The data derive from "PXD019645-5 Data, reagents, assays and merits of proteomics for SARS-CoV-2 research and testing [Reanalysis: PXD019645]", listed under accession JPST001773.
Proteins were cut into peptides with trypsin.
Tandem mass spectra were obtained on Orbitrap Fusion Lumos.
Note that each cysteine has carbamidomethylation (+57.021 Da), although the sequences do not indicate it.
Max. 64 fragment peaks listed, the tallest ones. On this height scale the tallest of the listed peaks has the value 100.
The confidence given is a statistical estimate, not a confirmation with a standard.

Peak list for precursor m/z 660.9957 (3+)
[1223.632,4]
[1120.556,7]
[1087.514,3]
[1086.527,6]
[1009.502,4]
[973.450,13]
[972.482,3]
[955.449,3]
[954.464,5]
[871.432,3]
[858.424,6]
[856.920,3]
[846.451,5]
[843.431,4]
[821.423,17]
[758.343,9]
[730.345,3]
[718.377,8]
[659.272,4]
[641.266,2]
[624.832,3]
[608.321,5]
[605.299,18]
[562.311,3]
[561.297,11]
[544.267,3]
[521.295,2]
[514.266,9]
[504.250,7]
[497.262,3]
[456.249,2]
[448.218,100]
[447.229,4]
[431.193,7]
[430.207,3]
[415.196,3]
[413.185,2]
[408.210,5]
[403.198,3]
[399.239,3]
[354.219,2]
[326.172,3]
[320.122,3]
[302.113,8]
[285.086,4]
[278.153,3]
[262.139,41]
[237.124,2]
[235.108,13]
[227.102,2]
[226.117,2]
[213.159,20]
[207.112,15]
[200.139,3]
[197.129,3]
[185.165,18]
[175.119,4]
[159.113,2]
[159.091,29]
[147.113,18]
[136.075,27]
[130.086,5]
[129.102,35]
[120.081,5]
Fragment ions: 175.119 is y1; 447.229 is y4; 504.250 is y5; 605.299 is y6; 718.377 is y7; 846.451 is y8; 1009.502 is y9; 1223.632 is y11; 659.272 is b6; 758.343 is b7; 871.432 is b8; 972.482 is b9; 430.207 is y4-NH3; 641.266 is b6-H2O; 954.464 is b9-H2O; 955.449 is b9-NH3; 730.345 is a7; 843.431 is a8; 136.075 is immonium Y
Call: DRDANSVITYQLTGGNTR (confident, 99%)
PTMs: none
Theoretical neutral mass: 1979.9661 Da
Error: -0.4 ppm
Residues the ladder does not order: D1-S6, G15-T17